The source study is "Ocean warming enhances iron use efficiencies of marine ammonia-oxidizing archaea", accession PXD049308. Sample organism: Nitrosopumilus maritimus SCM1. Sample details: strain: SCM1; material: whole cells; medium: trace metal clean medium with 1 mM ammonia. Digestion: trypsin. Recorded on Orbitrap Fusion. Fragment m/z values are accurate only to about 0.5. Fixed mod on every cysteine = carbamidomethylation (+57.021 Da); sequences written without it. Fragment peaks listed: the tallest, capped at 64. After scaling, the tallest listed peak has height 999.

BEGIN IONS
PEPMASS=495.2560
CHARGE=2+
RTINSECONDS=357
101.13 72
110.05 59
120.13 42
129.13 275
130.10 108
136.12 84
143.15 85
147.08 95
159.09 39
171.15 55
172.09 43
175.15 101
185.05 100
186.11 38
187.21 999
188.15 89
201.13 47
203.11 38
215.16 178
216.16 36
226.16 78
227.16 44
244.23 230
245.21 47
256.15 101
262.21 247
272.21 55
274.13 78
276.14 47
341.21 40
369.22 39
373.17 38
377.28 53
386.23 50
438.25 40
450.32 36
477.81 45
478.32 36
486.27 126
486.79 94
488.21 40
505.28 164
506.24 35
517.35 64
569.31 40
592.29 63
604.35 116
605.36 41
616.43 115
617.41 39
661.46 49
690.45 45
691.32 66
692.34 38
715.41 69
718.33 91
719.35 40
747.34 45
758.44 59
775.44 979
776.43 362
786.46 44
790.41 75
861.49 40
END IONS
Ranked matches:
1) TLGNVQDSR (0.99)
Elemental formula: C39H68N14O16
Calculated mass: 988.4938 Da
Bond coverage: 7 of 8
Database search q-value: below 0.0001
Source protein: Translin (Nmar_0319, A9A431)
Organism: Nitrosopumilus maritimus
Measured neutral mass: 988.497 Da
Assignments:
187.21: a(2)+
775.44: y(7)+
776.43: y(7)+ iso1
262.21: y(2)+
244.23: a(3)+ or y(2)-H2O+
215.16: b(2)+
505.28: y(4)+
486.27: p-H2O++
604.35: y(5)+
175.15: y(1)+
718.33: y(6)+
758.44: y(7)-NH3+
272.21: b(3)+
377.28: y(3)+
386.23: b(4)+
605.36: y(5)+ iso1
719.35: y(6)+ iso1
488.21: y(4)-NH3+
369.22: b(4)-NH3+
506.24: y(4)+ iso1